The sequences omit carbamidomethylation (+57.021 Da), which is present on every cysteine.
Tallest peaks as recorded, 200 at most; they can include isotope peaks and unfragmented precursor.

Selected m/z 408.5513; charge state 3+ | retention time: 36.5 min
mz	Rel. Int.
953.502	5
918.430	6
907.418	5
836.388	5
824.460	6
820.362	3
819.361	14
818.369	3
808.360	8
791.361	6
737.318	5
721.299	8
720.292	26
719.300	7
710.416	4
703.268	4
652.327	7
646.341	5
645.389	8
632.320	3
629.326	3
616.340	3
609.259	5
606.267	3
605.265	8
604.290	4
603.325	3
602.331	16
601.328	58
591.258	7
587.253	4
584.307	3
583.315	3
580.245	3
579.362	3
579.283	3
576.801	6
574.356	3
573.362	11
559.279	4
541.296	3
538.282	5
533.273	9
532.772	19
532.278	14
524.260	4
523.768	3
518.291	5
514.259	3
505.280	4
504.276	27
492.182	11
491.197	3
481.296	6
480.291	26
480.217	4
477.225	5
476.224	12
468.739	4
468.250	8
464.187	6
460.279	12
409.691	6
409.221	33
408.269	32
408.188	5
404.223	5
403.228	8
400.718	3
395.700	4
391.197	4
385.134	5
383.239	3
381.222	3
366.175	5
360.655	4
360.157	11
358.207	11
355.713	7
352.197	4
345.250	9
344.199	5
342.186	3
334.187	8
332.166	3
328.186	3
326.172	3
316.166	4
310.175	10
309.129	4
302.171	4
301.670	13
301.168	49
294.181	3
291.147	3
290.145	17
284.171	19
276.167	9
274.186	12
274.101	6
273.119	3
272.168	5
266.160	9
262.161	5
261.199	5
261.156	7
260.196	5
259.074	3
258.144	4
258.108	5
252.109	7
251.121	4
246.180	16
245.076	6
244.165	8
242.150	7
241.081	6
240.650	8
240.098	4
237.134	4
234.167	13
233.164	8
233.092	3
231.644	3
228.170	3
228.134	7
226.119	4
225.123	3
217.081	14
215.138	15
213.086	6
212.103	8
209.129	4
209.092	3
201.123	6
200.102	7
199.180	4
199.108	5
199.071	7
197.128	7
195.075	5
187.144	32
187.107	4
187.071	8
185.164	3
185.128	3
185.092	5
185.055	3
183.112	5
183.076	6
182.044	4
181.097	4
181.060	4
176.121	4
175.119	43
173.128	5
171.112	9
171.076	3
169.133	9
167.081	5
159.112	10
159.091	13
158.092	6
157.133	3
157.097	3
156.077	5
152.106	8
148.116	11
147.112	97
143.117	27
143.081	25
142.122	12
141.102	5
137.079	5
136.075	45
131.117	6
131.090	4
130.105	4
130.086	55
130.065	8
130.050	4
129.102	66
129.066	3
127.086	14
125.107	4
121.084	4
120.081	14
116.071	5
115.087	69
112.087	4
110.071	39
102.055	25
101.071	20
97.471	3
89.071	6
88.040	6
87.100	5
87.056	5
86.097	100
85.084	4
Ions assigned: 147.112 y1, 246.180 y2, 345.250 y3, 173.128 y3++, 460.279 y4, 573.362 y5, 710.416 y6, 355.713 y6++, 824.460 y7, 953.502 y8, 576.801 y10++, 143.081 b2, 129.102 y1-H2O, 130.086 y1-NH3, 228.170 y2-H2O, 404.223 y7-NH3++, 468.250 y8-H2O++, 468.739 y8-NH3++, 532.278 y9-H2O++, 532.772 y9-NH3++, 115.087 a2, 328.186 IDV internal, 366.175 HID internal, 480.217 NHID internal, 86.097 immonium L/I, 87.056 immonium N, 88.040 immonium D, 101.071 immonium Q, 102.055 immonium E, 110.071 immonium H, 87.100 immonium L/I iso1, 131.090 y1-NH3 iso1, 148.116 y1 iso1, 533.273 y9-NH3++ iso1
Top hit: AAQENHIDVVK (99%)
Modified residues: none; Molecular formula: C52H86N16O18; Calculated monoisotopic mass: 1222.6306 Da; Precursor mass error: +1.2 ppm; Backbone bonds with an ion: 10 of 10; Taxon: Mus musculus; Observed mass: 1222.632 Da; Peptide ends: one end was not made by the enzyme; Order not shown by the fragments: none

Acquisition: Source organism: Mus musculus. Conditions of this sample: genotype: wild type. Digestion of the proteins employed trypsin. The peptide ions were fragmented by HCD; the mass spectrometer was Q Exactive Plus.